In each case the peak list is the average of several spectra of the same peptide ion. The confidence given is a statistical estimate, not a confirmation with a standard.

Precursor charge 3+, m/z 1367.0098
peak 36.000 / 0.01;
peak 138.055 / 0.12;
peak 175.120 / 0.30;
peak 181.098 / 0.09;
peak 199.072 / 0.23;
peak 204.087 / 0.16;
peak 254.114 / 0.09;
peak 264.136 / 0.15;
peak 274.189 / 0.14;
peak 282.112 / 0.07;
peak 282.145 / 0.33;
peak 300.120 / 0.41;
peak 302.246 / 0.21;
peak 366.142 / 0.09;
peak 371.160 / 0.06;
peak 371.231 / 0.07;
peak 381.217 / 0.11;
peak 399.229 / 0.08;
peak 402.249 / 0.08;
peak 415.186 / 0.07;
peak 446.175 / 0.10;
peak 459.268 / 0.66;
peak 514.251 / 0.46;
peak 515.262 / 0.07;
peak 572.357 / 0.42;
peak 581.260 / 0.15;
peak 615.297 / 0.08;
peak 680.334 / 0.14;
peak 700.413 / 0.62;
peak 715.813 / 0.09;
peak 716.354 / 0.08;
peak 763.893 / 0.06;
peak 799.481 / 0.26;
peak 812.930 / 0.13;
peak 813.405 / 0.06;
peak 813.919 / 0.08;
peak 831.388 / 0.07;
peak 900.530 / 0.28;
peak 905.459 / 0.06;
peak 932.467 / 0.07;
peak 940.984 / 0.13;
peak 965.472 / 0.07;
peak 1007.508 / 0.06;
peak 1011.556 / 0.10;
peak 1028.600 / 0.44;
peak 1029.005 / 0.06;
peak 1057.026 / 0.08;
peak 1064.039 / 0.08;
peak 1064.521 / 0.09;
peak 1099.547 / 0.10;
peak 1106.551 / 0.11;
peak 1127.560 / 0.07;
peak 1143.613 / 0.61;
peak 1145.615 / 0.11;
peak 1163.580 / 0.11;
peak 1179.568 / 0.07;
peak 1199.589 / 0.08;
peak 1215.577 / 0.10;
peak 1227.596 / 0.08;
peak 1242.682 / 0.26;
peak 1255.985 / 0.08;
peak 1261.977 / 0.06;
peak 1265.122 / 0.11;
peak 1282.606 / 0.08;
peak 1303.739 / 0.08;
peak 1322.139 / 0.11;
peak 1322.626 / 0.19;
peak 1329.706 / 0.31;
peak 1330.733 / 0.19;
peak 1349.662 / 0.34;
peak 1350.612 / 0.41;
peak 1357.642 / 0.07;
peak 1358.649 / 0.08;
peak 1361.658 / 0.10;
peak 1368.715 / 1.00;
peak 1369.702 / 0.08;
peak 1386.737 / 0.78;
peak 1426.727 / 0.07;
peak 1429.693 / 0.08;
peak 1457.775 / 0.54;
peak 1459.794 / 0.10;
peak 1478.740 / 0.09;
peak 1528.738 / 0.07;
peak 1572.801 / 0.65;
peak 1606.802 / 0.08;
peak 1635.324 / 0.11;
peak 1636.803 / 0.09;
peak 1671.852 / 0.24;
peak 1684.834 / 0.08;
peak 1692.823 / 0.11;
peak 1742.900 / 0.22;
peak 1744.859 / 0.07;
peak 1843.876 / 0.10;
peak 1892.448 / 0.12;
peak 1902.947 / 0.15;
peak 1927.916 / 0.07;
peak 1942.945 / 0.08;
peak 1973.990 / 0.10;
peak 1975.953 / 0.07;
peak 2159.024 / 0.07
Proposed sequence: DTTPTTVNGGTVHFKGEVVNAAC[+57.0215]AVDAGSVDQTVQLGQVR
Estimated confidence: 99%
Modified residues: carbamidomethylation on C23
Intensity explained: 55%
Bond coverage: 23 of 39
Residues the ladder does not order: D1-P4, T5-V7, G10-V19, N20-A21, C23-A24
Peaks accounted for: 175.120 [y1]; 199.072 [b2-H2O]; 274.189 [y2]; 300.120 [b3-H2O]; 399.229 [PTTV internal]; 402.249 [y3]; 415.186 [b4]; 446.175 [C[+57.0215]AVD internal]; 459.268 [y4]; 572.357 [y5]; 700.413 [y6]; 716.354 [b7]; 799.481 [y7]; 900.530 [y8]; 1011.556 [y9-NH3]; 1028.600 [y9]; 1143.613 [y10]; 1242.682 [y11]; 1329.706 [y12]; 1368.715 [y13-H2O]; 1369.702 [y13-NH3]; 1386.737 [y13]; 1457.775 [y14]; 1478.740 [b30(2+)]; 1572.801 [y15]; 1606.802 [y31(2+)]; 1635.324 [y32(2+)]; 1671.852 [y16]; 1902.947 [y18]; 1973.990 [y19]; 2159.024 [y21]

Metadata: Sample source (organism): Escherichia coli. Frag. method: HCD.